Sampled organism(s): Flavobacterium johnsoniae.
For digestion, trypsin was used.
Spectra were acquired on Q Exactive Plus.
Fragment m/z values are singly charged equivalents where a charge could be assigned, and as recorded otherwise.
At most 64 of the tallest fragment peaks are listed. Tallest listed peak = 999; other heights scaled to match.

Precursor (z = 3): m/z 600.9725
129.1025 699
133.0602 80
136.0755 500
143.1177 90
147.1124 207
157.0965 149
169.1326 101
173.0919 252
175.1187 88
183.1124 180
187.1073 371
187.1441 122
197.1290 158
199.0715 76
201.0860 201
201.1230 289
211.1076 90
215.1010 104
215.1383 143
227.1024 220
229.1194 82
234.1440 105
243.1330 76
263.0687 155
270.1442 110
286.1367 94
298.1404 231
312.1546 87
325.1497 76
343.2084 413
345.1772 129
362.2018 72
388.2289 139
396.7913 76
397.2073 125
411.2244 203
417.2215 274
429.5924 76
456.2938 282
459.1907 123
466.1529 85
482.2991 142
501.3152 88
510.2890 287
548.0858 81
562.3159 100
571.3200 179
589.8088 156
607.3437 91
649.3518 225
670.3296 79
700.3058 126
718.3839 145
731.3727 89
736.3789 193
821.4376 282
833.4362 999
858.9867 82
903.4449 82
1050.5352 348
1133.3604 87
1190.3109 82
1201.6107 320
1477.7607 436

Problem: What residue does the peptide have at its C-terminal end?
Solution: Lysine (K).

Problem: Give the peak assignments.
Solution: 833.44 = y8+; 129.10 = y1-H2O+; 510.29 = b5+; 821.44 = b8+; 417.22 = y8++; 173.09 = y3-NH3++; 298.14 = int. PEA; 649.35 = y6+; 147.11 = y1+; 411.22 = int. PEAL; 736.38 = y7+; 197.13 = b2+; 482.30 = a5+; 345.18 = y3-NH3+; 397.21 = b4+; 459.19 = int. PVDM[Oxidation]; 234.14 = y2+; 169.13 = a2+; 562.32 = y5+; 607.34 = b6+; 312.15 = int. PVD; 362.20 = y3+

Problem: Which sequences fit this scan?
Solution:
- VPEALPVDM[Oxidation]PSSTVQSK, 99%

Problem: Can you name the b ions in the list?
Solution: b2, b4, b5, b6 and b8.

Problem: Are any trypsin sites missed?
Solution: It has none.